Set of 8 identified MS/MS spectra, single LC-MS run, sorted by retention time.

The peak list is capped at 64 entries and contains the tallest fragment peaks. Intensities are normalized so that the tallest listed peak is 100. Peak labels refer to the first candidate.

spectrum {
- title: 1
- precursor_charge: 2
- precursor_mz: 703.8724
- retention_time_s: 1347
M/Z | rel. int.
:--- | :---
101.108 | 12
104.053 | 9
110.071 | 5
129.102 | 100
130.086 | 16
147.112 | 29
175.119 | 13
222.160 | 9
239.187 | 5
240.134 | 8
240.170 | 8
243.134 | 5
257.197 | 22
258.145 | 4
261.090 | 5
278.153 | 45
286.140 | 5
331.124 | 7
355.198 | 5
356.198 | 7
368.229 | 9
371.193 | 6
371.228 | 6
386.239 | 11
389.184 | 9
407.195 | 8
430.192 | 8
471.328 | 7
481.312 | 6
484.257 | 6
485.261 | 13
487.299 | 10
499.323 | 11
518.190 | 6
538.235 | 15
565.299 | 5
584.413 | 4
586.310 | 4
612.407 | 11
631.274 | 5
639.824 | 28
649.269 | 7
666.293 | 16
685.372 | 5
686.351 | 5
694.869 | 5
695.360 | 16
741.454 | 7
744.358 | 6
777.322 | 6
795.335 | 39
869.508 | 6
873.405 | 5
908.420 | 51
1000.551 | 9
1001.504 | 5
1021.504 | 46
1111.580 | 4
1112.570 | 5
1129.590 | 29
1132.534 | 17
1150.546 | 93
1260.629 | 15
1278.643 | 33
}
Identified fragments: y1 (147.112) | y2 (278.153) | y3 (407.195) | y4 (538.235) | y5 (666.293) | y6 (795.335) | y7 (908.420) | y8 (1021.504) | y9 (1150.546) | y10 (1278.643) | y10²⁺ (639.824) | b2 (257.197) | b3 (386.239) | b4 (499.323) | b5 (612.407) | b6 (741.454) | b6²⁺ (371.228) | b7 (869.508) | b8 (1000.551) | b9 (1129.590) | b9²⁺ (565.299) | b10 (1260.629) | y1-H2O (129.102) | y1-NH3 (130.086) | y3-H2O (389.184) | y5-NH3 (649.269) | y6-H2O (777.322) | y9-H2O (1132.534) | b2-H2O (239.187) | b2-NH3 (240.170) | b3-H2O (368.229) | b4-H2O (481.312) | b9-H2O (1111.580) | b9-NH3 (1112.570) | a1 (101.108) | a4 (471.328) | a5 (584.413) | parent-H2O²⁺ (694.869) | parent-NH3²⁺ (695.360) | int KE-H2O (240.134) | int EI (243.134) | int KE (258.145) | int ME (261.090) | int IEQ (371.193) | int EIIE (485.261) | int EQME (518.190) | M immonium (104.053)
Best hit: KKEIIEQMEMK, probability 0.99
Precursor mass error: -0.5 ppm; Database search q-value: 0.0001; Taxon: Homo sapiens; Order not shown by the fragments: none

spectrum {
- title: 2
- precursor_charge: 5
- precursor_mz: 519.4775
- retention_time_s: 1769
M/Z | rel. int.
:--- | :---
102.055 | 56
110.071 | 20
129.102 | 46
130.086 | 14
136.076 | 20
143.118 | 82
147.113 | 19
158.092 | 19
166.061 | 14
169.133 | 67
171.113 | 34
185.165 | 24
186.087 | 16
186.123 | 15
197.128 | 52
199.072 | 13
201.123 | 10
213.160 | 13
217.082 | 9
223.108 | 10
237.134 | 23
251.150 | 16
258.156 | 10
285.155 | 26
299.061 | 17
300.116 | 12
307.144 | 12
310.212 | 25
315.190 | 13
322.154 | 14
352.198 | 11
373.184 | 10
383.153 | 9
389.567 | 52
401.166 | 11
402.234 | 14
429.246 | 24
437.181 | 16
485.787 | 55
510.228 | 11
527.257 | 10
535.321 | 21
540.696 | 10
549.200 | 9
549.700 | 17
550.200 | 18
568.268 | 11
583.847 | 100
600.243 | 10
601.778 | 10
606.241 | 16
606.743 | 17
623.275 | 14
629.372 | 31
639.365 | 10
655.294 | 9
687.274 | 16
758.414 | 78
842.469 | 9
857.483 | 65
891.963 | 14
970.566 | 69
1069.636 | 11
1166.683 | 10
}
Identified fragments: y1 (147.113) | y4 (402.234) | y6 (629.372) | y6²⁺ (315.190) | y7 (758.414) | y8 (857.483) | y8²⁺ (429.246) | y9 (970.566) | y9²⁺ (485.787) | y10 (1069.636) | y10²⁺ (535.321) | y11 (1166.683) | y11²⁺ (583.847) | y11³⁺ (389.567) | y17²⁺ (891.963) | b2 (171.113) | b3 (285.155) | b6 (527.257) | y1-H2O (129.102) | y1-NH3 (130.086) | y12-H2O²⁺ (639.365) | b6-NH3 (510.228) | a2 (143.118) | int NA-CO (158.092) | int PV-CO (169.133) | int VL-CO (185.165) | int NA (186.087) | int GK (186.123) | int PV (197.128) | int DT-H2O (199.072) | int VL (213.160) | int DT (217.082) | int PSD (300.116) | int PVL (310.212) | int PSDT (401.166) | E immonium (102.055)
Best hit: AVNANGVGKPSDTSEPVLVEARPGTK, probability 0.90
Precursor mass error: +0.1 ppm; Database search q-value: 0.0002; Taxon: Homo sapiens; Order not shown by the fragments: A1-V2, A4-G6, V7-K9, P10-E15, A21-R22, P23-T25

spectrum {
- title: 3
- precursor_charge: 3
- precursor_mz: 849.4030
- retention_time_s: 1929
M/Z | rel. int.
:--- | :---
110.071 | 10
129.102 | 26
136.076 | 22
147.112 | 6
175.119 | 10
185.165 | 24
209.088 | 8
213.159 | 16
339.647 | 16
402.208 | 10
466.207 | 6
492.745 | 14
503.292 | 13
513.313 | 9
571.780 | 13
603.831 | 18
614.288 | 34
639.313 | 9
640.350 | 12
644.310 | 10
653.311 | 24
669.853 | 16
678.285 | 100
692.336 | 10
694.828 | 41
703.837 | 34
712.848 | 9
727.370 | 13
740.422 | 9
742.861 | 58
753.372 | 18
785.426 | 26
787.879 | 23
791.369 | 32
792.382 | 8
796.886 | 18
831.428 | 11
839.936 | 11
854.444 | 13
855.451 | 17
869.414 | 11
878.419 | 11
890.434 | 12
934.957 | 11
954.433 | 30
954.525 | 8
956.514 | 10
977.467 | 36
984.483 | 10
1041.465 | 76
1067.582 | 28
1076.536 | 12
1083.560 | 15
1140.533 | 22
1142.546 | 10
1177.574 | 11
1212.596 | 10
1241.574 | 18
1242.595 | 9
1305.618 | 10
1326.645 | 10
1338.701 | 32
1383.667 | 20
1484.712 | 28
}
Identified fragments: y1 (175.119) | y4 (466.207) | y6 (678.285) | y6²⁺ (339.647) | y7 (791.369) | y8 (954.433) | y9 (1041.465) | y10 (1140.533) | y11 (1241.574) | b9 (984.483) | b9²⁺ (492.745) | b11 (1142.546) | b11²⁺ (571.780) | b12 (1305.618) | b12²⁺ (653.311) | b13²⁺ (703.837) | b14²⁺ (753.372) | b15²⁺ (796.886) | b16²⁺ (878.419) | b17²⁺ (934.957) | y4-CH4SO (402.208) | y6-CH4SO (614.288) | y7-CH4SO (727.370) | y8-CH4SO (890.434) | y9-CH4SO (977.467) | y10-CH4SO (1076.536) | b12-H2O²⁺ (644.310) | b13-H2O²⁺ (694.828) | b15-H2O²⁺ (787.879) | b16-H2O²⁺ (869.414) | Y immonium (136.076)
Best hit: KANIRDNGDGTYTVSYLPDM[Oxidation]SGR, probability 0.90
Precursor mass error: +0.2 ppm; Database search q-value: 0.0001; Taxon: Homo sapiens; Order not shown by the fragments: K1-D9, G10-T11, P18-D19, M20-G22

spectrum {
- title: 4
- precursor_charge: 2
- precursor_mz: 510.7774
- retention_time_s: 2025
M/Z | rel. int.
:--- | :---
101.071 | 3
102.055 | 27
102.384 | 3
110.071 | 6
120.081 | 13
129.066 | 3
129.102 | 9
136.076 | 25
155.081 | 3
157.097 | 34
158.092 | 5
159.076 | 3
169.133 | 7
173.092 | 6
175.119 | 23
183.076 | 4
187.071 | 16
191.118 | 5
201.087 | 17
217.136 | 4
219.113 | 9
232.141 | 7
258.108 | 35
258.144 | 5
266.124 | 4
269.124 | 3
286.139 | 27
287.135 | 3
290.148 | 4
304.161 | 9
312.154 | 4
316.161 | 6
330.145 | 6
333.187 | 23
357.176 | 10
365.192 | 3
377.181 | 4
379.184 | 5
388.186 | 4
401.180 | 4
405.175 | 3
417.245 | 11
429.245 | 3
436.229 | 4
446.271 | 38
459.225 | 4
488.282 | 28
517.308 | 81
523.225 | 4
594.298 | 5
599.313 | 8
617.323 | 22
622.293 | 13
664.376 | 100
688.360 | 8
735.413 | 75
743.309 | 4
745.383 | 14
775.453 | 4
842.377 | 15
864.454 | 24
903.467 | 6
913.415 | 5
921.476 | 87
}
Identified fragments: y1 (175.119) | y2 (232.141) | y3 (333.187) | y4 (446.271) | y5 (517.308) | y6 (664.376) | y7 (735.413) | y8 (864.454) | y9 (921.476) | b2 (157.097) | b3 (286.139) | b4 (357.176) | b7 (688.360) | y1-NH3 (158.092) | y3-NH3 (316.161) | y4-NH3 (429.245) | y9-H2O (903.467) | a2 (129.102) | a3 (258.144) | int TG (159.076) | int EA-CO (173.092) | int EA-H2O (183.076) | int GE (187.071) | int AF-CO (191.118) | int EA (201.087) | int AF (219.113) | int GEA (258.108) | int AFA (290.148) | int GEAF (405.175) | E immonium (102.055) | F immonium (120.081)
Best hit: VGEAFALTGR, probability 0.99
Precursor mass error: +0.2 ppm; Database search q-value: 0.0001; Taxon: Homo sapiens; Order not shown by the fragments: none

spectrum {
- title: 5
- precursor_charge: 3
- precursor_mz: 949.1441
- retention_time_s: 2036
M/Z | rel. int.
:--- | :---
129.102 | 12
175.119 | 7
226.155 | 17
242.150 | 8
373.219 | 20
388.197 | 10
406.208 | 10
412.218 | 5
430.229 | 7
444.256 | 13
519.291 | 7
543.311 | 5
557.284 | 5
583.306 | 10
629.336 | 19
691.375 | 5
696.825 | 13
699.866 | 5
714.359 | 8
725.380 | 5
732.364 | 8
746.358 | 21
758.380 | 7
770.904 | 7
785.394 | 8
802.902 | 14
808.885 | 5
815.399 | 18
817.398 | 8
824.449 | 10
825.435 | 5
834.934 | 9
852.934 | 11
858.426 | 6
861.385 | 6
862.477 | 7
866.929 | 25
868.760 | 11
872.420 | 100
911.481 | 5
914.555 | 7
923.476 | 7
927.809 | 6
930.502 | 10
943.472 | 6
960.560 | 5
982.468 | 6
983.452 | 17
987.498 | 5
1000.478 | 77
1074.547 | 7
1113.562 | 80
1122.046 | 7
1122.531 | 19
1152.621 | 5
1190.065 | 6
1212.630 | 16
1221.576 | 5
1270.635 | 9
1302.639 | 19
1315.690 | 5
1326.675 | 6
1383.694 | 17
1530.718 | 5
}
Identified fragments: y1 (175.119) | y3 (373.219) | y4 (444.256) | y6 (629.336) | y7 (758.380) | y8 (815.399) | y9 (872.420) | y10 (1000.478) | y11 (1113.562) | y11²⁺ (557.284) | y12 (1212.630) | y13 (1326.675) | y14 (1383.694) | y15 (1530.718) | y22²⁺ (1190.065) | y24²⁺ (1302.639) | y24³⁺ (868.760) | b3 (242.150) | b7 (725.380) | b8 (824.449) | b11 (1152.621) | b12 (1315.690) | b15²⁺ (817.398) | b16²⁺ (866.929) | b17²⁺ (923.476) | b18²⁺ (987.498) | y10-H2O (982.468) | y10-NH3 (983.452) | y24-CH4SO²⁺ (1270.635) | b15-NH3²⁺ (808.885) | b16-NH3²⁺ (858.426) | parent-CH4SO³⁺ (927.809) | parent-NH3³⁺ (943.472) | int PK (226.155) | int PKEEV (583.306)
Best hit: AGIPKEEVKEAYM[Oxidation]GNVLQGGEGQAPTR, probability 0.99
Precursor mass error: +1.0 ppm; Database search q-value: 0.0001; Taxon: Homo sapiens; Order not shown by the fragments: A1-I3, P4-K5, K9-A11, G22-Q23, P25-T26

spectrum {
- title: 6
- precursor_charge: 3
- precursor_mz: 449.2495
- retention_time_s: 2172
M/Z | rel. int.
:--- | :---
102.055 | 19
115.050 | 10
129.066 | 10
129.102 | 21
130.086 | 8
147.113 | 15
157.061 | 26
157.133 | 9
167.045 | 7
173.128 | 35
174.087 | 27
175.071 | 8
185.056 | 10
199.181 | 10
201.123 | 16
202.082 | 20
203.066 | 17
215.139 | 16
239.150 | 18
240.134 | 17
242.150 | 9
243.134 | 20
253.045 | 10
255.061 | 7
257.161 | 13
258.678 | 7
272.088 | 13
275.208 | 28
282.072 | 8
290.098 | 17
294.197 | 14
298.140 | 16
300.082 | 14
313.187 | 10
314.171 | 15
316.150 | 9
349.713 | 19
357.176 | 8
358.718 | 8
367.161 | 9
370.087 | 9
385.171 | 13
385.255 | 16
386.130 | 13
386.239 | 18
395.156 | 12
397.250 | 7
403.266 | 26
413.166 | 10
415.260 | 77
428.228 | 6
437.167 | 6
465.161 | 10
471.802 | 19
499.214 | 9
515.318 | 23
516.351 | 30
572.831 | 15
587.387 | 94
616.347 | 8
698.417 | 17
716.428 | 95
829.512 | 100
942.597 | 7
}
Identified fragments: y1 (147.113) | y2 (275.208) | y3 (403.266) | y4 (516.351) | y4²⁺ (258.678) | y5 (587.387) | y5²⁺ (294.197) | y6 (716.428) | y6²⁺ (358.718) | y7 (829.512) | y7²⁺ (415.260) | y8 (942.597) | y8²⁺ (471.802) | y9²⁺ (515.318) | y10²⁺ (572.831) | y11²⁺ (616.347) | b2 (202.082) | y1-H2O (129.102) | y1-NH3 (130.086) | y3-H2O (385.255) | y3-NH3 (386.239) | y6-H2O (698.417) | y6-H2O²⁺ (349.713) | b2-NH3 (185.056) | b3-NH3 (300.082) | b4-H2O (386.130) | b5-H2O (499.214) | a2 (174.087) | int SI-CO (173.128) | int SD-CO (175.071) | int SI (201.123) | int SD (203.066) | int LE-CO (215.139) | int IQ (242.150) | int LE (243.134) | int QK (257.161) | int SDS-H2O (272.088) | int SDS (290.098) | int DSI-H2O (298.140) | int AIQ (313.187) | int LEA (314.171) | int DSI (316.150) | E immonium (102.055)
Best hit: NSDSILEAIQKK, probability 0.99
Precursor mass error: +1.3 ppm; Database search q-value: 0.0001; Taxon: Homo sapiens; Order not shown by the fragments: none

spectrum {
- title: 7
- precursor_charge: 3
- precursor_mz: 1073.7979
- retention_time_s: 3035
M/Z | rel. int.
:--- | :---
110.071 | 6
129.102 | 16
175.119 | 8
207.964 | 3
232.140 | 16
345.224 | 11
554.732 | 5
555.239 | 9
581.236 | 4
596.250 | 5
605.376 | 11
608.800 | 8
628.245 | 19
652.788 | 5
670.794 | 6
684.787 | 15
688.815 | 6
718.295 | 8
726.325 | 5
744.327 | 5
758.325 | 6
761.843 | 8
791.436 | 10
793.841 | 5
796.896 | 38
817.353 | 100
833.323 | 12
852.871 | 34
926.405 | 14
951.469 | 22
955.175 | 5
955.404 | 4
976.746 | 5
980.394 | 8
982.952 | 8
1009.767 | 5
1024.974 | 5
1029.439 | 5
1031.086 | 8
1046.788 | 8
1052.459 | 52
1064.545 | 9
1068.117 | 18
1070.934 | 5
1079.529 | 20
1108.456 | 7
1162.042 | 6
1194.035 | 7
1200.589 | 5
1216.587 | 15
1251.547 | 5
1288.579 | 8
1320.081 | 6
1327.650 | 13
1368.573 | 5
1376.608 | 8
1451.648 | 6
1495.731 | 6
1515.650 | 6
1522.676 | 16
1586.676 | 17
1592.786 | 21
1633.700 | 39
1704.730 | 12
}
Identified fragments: y1 (175.119) | y2 (232.140) | y3 (345.224) | y5 (605.376) | y7 (791.436) | y8 (951.469) | y9 (1079.529) | y10 (1216.587) | y10²⁺ (608.800) | y11 (1376.608) | y11²⁺ (688.815) | y13 (1633.700) | y13²⁺ (817.353) | y14 (1704.730) | y14²⁺ (852.871) | y15²⁺ (926.405) | y16²⁺ (982.952) | y19²⁺ (1194.035) | y20²⁺ (1251.547) | y21²⁺ (1320.081) | y23³⁺ (976.746) | b4 (581.236) | b5 (718.295) | b6 (833.323) | b7 (980.394) | b8 (1108.456) | b8²⁺ (554.732) | b9²⁺ (628.245) | b10 (1368.573) | b10²⁺ (684.787) | b11 (1515.650) | b11²⁺ (758.325) | b12 (1586.676) | b12²⁺ (793.841) | b16²⁺ (1070.934) | b11-CH4SO (1451.648) | b12-CH4SO (1522.676) | parent-CH4SO³⁺ (1052.459) | parent-NH3³⁺ (1068.117) | H immonium (110.071)
Best hit: KYC[Carbamidomethyl]EHDFQM[Oxidation]LFAPC[Carbamidomethyl]C[Carbamidomethyl]HQC[Carbamidomethyl]GEFIIGR, probability 0.99
Precursor mass error: +2.0 ppm; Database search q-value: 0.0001; Order not shown by the fragments: K1-Y2, C3-E4, P13-C14, G19-E20, F21-I22

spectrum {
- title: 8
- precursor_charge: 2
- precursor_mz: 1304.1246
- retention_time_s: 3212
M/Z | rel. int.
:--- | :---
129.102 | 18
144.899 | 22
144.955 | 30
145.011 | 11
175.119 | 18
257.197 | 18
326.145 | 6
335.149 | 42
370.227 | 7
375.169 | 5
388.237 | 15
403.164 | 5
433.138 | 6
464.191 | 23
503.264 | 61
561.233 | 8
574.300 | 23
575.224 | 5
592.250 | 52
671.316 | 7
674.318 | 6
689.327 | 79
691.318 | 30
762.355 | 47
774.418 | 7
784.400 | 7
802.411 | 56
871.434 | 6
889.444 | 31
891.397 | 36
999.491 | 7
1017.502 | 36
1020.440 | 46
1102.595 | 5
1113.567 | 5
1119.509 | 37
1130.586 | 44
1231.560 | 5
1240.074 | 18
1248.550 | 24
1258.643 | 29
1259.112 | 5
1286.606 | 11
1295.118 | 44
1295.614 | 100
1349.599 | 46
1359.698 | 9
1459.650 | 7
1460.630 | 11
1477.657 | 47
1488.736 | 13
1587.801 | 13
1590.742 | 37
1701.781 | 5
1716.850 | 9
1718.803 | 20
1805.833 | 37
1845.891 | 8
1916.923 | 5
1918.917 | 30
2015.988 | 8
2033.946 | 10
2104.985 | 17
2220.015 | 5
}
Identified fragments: y1 (175.119) | y2 (335.149) | y3 (464.191) | y4 (592.250) | y5 (691.318) | y6 (762.355) | y7 (891.397) | y8 (1020.440) | y9 (1119.509) | y10 (1248.550) | y11 (1349.599) | y12 (1477.657) | y13 (1590.742) | y14 (1718.803) | y15 (1805.833) | y16 (1918.917) | y17 (2033.946) | y18 (2104.985) | y19 (2220.015) | y21²⁺ (1240.074) | b2 (257.197) | b3 (388.237) | b4 (503.264) | b5 (574.300) | b6 (689.327) | b7 (802.411) | b8 (889.444) | b9 (1017.502) | b10 (1130.586) | b11 (1258.643) | b12 (1359.698) | b13 (1488.736) | b14 (1587.801) | b15 (1716.850) | b16 (1845.891) | b17 (1916.923) | b18 (2015.988) | y4-NH3 (575.224) | y12-H2O (1459.650) | y12-NH3 (1460.630) | y14-NH3 (1701.781) | y21-NH3²⁺ (1231.560) | b3-H2O (370.227) | b6-H2O (671.316) | b7-H2O (784.400) | b8-H2O (871.434) | b9-H2O (999.491) | b10-NH3 (1113.567) | a7 (774.418) | a10 (1102.595) | parent-H2O²⁺ (1295.118) | parent-NH3²⁺ (1295.614) | int KMD (375.169) | int MDAD (433.138)
Best hit: KKMDADLSQLQTEVEEAVQEC[Carbamidomethyl]R, probability 0.99
Precursor mass error: +1.2 ppm; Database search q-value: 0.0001; Taxon: Homo sapiens; Order not shown by the fragments: none

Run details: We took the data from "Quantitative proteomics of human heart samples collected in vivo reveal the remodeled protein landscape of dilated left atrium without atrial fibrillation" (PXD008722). Sampled organism(s): Homo sapiens. Experimental condition: material: right atrium biopsy; clinical group: mitral valve regurgitation; fraction: 4. Cleaved with trypsin. Run on Q Exactive, fragmented with HCD.